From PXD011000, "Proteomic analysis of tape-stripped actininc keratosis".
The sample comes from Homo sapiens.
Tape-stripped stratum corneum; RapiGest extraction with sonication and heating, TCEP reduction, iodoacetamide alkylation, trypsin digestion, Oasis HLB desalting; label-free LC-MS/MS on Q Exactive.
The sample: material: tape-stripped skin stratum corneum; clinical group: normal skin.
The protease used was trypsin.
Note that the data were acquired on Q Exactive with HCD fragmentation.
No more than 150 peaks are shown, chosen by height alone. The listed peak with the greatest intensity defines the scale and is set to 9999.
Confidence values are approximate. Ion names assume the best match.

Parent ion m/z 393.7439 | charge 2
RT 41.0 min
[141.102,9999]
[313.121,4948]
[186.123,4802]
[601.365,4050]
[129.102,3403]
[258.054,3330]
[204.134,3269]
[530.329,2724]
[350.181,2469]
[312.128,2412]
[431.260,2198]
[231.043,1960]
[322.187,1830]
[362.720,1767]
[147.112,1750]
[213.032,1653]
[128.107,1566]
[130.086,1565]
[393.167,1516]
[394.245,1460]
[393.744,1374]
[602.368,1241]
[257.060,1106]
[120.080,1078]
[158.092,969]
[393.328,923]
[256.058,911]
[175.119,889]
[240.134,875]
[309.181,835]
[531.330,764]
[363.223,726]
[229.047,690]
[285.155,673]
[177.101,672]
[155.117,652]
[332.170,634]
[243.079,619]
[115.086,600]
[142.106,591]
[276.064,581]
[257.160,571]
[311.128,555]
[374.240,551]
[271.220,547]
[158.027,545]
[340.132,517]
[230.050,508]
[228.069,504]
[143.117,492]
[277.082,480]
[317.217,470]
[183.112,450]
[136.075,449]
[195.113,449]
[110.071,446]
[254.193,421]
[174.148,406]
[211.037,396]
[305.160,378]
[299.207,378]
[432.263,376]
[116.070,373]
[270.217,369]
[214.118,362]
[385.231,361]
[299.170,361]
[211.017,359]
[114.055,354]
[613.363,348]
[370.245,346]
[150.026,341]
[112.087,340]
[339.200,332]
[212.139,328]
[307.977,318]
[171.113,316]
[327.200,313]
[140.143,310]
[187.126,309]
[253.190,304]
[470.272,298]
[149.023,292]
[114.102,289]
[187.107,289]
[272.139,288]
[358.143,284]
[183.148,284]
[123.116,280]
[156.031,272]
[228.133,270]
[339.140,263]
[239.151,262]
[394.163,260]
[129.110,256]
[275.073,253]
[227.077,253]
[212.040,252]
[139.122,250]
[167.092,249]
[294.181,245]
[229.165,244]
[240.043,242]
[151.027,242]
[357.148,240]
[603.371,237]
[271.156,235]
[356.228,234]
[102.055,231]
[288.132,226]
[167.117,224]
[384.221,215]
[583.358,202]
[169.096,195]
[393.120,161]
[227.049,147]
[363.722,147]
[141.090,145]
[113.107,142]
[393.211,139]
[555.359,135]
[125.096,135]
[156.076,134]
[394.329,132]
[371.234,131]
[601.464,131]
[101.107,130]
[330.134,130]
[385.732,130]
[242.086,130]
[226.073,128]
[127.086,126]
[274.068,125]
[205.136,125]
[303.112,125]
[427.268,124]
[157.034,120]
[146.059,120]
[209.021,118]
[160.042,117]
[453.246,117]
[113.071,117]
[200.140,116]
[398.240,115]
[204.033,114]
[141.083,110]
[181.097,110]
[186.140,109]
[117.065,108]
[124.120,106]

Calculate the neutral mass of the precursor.
785.473 Da, the result of (m/z minus 1.00728) times 2.

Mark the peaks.
186.123 -> b1 | 601.365 -> y7 | 129.102 -> y1-H2O | 204.134 -> y2 | 530.329 -> y6 | 431.260 -> y5 | 147.112 -> y1 | 130.086 -> y1-NH3 | 393.744 -> prec++ | 602.368 -> y7 isotope | 240.134 -> b2-NH3 | 531.330 -> y6 isotope | 285.155 -> int. AVGG | 257.160 -> b2 | 374.240 -> y4 | 317.217 -> y3 | 299.207 -> y3-H2O | 432.263 -> y5 isotope | 214.118 -> int. VGG | 385.231 -> prec-NH3++ | 339.200 -> b3-NH3 | 327.200 -> int. VGGL | 187.126 -> b1 isotope | 470.272 -> b5 | 187.107 -> y2-NH3 | 228.133 -> int. AVG | 239.151 -> b2-H2O | 229.165 -> a2 | 603.371 -> y7 2nd isotope | 356.228 -> b3 | 583.358 -> b6 | 555.359 -> a6 | 101.107 -> immonium K | 385.732 -> prec-NH3++ isotope | 205.136 -> y2 isotope | 453.246 -> b5-NH3

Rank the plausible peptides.
(+57.02)-KAVGGLGK
Assignment confidence: fairly confident
Next best: none

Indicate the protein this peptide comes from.
Dermcidin (DCD, P81605), residues 75 to 82.

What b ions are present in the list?
b1, b2, b3, b5 and b6.

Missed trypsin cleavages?
1 (after K1).

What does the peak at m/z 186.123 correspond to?
m/z 186.123 is labelled b1, which refers to the first residue (K), charge 1+.